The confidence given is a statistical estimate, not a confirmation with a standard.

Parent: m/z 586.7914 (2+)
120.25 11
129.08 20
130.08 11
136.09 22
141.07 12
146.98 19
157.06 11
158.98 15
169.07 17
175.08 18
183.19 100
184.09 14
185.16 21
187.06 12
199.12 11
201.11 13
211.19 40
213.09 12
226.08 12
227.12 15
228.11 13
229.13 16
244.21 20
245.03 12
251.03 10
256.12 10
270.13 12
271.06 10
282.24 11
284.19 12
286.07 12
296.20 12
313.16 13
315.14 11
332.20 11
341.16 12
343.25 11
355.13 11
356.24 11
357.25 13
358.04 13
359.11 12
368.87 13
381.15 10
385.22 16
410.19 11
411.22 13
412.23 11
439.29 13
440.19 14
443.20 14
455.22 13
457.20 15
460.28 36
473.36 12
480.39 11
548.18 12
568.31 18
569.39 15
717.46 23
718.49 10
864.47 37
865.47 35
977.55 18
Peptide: PLFGSIFS(ph)PK
Chance of being right: 99%
Could also be: nothing close
Modifications: phosphorylation on S8
Molecular formula: C54H82N11O16P
Calculated monoisotopic mass: 1171.5679 Da
Precursor error: +0.3 ppm
Source protein: Protein chibby homolog 1 (Cby1, Q9D1C2)
Observed mass: 1171.568 Da
Residues whose order the peaks leave open: P1-L2, F3-F7
Peak annotations: 120.25 is immonium F | 129.08 is y1-H2O | 146.98 is y1 | 183.19 is a2 | 211.19 is b2 | 227.12 is y2-NH3 | 244.21 is y2 | 313.16 is y3-H3PO4 | 411.22 is y3 | 460.28 is y4-H3PO4 | 717.46 is y7-H3PO4 | 718.49 is y7-H3PO4 isotope | 864.47 is y8-H3PO4 | 977.55 is y9-H3PO4

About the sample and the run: In terms of species, the sample is from Mus musculus. Acquisition was done on Orbitrap Fusion Lumos. Fragments were measured at unit resolution, so match them within 0.5 m/z.